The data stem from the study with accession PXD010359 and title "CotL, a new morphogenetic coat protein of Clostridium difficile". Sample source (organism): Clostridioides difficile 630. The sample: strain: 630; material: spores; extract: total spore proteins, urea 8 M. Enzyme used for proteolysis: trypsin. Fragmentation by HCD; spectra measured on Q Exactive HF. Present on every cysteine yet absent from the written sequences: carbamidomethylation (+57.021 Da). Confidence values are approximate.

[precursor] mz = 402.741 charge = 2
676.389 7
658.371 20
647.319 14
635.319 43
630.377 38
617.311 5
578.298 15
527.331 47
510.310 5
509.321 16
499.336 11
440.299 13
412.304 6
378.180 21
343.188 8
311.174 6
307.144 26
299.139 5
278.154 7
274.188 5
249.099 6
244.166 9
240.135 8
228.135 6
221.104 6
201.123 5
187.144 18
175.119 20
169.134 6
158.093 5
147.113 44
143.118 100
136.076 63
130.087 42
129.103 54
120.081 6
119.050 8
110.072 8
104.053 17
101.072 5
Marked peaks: {"imm. M": 104.053, "y1-18": 129.103, "y1-17": 130.087, "y1": 147.113, "y2": 278.154, "a4": 412.304, "b4": 440.299, "a5": 499.336, "b5-18": 509.321, "b5": 527.331, "a6": 630.377, "b6": 658.371}
ID: RVALSMK [0.95]
PTMs: none
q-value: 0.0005
Neutral mass: 803.467 Da